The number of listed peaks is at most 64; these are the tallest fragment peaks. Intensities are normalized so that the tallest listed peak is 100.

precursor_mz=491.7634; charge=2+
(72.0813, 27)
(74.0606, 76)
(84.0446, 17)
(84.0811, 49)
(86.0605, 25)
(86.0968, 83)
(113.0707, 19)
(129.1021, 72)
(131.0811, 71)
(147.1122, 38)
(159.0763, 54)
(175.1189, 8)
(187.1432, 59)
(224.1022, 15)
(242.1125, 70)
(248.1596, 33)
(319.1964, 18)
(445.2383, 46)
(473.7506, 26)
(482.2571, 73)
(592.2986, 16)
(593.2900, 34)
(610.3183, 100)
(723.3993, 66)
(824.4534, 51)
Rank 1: GTTLQYATK, probability 0.99
Formula: C43H71N11O15
Monoisotopic mass: 981.5131 Da
Mass error: -0.9 ppm
Share of listed intensity explained: 80%
Bonds covered: 7 of 8
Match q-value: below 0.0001
Protein: Small ribosomal subunit protein uS5 (rpsE, Q88QL8)
Location: 79-87
Precursor neutral mass: 981.512 Da
Order taken from the database: G1-T2
What each peak is:
- immonium T, 74.0606
- immonium Q-NH3, 84.0446
- immonium K-NH3, 84.0811
- immonium L/I, 86.0968
- y1-H2O, 129.1021
- a2, 131.0811
- y1, 147.1122
- b2, 159.0763
- b3-H2O, 242.1125
- y2, 248.1596
- y3, 319.1964
- y4, 482.2571
- y5-H2O, 592.2986
- y5-NH3, 593.2900
- y5, 610.3183
- y6, 723.3993
- y7, 824.4534

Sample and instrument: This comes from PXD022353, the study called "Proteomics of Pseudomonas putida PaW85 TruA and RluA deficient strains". The sample was prepared from Pseudomonas putida KT2440. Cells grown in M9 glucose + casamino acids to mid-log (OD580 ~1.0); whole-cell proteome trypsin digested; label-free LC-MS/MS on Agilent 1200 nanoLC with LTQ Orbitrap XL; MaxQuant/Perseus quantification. Sample conditions: strain: PaW85 (KT2440 isogenic); material: whole cells; genotype: rluA deletion; medium: M9 glucose + casamino acids; time: mid-log phase. The peptides come from proteins digested with trypsin. Instrument | LTQ Orbitrap XL.